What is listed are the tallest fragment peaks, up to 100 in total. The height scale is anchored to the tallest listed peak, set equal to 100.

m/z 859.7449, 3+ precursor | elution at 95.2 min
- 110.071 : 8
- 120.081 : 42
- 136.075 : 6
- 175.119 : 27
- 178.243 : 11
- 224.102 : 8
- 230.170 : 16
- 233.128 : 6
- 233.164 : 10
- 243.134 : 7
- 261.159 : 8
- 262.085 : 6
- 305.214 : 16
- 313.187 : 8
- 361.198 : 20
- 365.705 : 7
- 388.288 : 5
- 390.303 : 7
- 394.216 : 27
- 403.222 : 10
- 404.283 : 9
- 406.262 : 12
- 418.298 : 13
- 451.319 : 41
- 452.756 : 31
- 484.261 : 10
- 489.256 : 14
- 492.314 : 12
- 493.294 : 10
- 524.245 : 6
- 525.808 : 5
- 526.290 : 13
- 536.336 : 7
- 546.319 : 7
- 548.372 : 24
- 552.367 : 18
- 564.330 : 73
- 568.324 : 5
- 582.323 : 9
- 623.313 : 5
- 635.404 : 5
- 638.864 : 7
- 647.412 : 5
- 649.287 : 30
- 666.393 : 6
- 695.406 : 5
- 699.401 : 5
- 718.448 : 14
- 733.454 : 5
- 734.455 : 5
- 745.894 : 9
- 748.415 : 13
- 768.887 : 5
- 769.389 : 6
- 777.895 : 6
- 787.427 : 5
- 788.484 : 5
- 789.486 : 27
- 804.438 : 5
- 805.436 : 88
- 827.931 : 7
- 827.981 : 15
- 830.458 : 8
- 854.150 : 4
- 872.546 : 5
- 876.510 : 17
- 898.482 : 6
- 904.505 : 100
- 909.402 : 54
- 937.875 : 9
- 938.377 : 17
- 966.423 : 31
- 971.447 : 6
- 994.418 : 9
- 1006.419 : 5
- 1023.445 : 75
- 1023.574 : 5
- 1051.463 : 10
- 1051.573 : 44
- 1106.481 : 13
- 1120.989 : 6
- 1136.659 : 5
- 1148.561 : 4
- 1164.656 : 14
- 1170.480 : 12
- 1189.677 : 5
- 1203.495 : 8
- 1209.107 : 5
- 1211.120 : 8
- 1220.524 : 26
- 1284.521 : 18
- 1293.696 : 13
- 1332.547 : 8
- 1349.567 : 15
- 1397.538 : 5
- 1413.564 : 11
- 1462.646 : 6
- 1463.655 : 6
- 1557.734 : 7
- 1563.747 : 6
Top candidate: (tmtpro)-TSAPSGVFLENM(ox)GGPYC(cam)QWR - 0.99
Mods: a TMTpro tag on the N-terminus, oxidation on M12 and carbamidomethylation on C17 | Elemental formula: C107[13C]7H170N28[15N]2O34S2 | Calculated monoisotopic mass: 2576.2113 Da | Precursor error: +0.6 ppm | Matched intensity: 60% | Protein: Contactin-associated protein 1 (CNTNAP1, P78357) | Protein's organism: Homo sapiens | Precursor neutral mass: 2576.213 Da | Residues the ladder does not order: P4-S5, P15-Y16
Matched peaks: immonium F at 120.081; immonium Y at 136.075; y1 at 175.119; FL-CO internal at 233.164; LE internal at 243.134; FL internal at 261.159; NM(ox) internal at 262.085; intact tag at 305.214; y2 at 361.198; b1 at 406.262; y3 at 489.256; b2 at 493.294; a3 at 536.336; b3-H2O at 546.319; b3 at 564.330; y4 at 649.287; b5 at 748.415; b6-H2O at 787.427; b6 at 805.436; a7 at 876.510; b7 at 904.505; y6 at 909.402; y7 at 966.423; y8-NH3 at 1006.419; y8 at 1023.445; a8 at 1023.574; b8 at 1051.573; y9-CH4SO at 1106.481; a9 at 1136.659; b9 at 1164.656; y9 at 1170.480; y10-CH4SO at 1220.524; y10 at 1284.521; b10 at 1293.696; y11-CH4SO at 1349.567; y11 at 1413.564; y12-CH4SO at 1462.646; y12-CH4SO+i at 1463.655

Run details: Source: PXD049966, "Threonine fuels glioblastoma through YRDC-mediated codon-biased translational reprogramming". The origin of the sample is Homo sapiens. Cell pellets lysed in NP-40 buffer with protease and phosphatase inhibitors; 50 µg protein trypsin-digested, TMTpro labelled, fractionated, and analysed on an Orbitrap Fusion Lumos with MS2 acquisition. Conditions of this sample: strain: GSC456; material: glioblastoma stem cells; health: glioblastoma; fraction: 04. Protease for the digest: trypsin. The instrument was Orbitrap Fusion Lumos, and the fragmentation method was HCD.